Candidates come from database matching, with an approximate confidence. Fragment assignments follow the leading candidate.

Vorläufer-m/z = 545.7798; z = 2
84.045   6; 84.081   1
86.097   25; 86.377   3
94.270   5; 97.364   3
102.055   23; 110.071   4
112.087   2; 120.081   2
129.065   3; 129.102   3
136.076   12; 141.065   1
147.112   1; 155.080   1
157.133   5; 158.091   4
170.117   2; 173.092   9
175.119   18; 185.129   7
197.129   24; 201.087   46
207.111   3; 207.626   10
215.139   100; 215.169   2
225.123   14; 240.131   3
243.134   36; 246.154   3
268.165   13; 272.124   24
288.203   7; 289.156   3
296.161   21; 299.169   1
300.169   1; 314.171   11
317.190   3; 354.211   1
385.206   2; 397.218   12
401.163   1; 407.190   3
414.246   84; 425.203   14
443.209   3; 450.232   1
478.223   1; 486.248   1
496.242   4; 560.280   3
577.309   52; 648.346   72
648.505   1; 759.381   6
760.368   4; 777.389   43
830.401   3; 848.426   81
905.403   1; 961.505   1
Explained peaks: immonium E-18 at 84.045 | immonium L/I at 86.097 | a1 at 102.055 | immonium R-17 at 112.087 | immonium Y at 136.076 | internal LA-28 at 157.133 | y1-17 at 158.091 | internal AE-28 at 173.092 | y1 at 175.119 | internal LA at 185.129 | internal AE at 201.087 | a2 at 215.139 | b2-18 at 225.123 | b2 at 243.134 | y2 at 246.154 | internal AEA at 272.124 | y5^2 at 289.156 | b3-18 at 296.161 | y3-17 at 300.169 | b3 at 314.171 | y3 at 317.190 | internal LAEA at 385.206 | y4-17 at 397.218 | y4 at 414.246 | b4-18 at 425.203 | b4 at 443.209 | b5-18 at 496.242 | y5-17 at 560.280 | y5 at 577.309 | y6 at 648.346 | y7-18 at 759.381 | y7-17 at 760.368 | y7 at 777.389 | y8 at 848.426 | y9 at 961.505
Candidates, best first:
  ELAEAYPAAR, probability 0.99
PTMs: none
Formula: C48H75N13O16
Theoretical neutral mass: 1089.5455 Da
Mass error: -0.4 ppm
Bond coverage: 9 of 9
Protein: Malonyl CoA-acyl carrier protein transacylase (Pden_1770, A1B2X3)
Organism: Paracoccus denitrificans
Order not fixed by the main ion series: none

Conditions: Organism(s): Paracoccus denitrificans SD1. Cell pellets lysed in detergent with heat and sonication, reduced (TCEP), alkylated (iodoacetamide), SP3 cleanup and tryptic digest, C18 desalting; nanoLC C18 reversed-phase, Orbitrap, data-independent acquisition. Sample conditions: material: cells. The protease used was trypsin. Mass spectrometer Orbitrap Exploris 480, fragmentation HCD.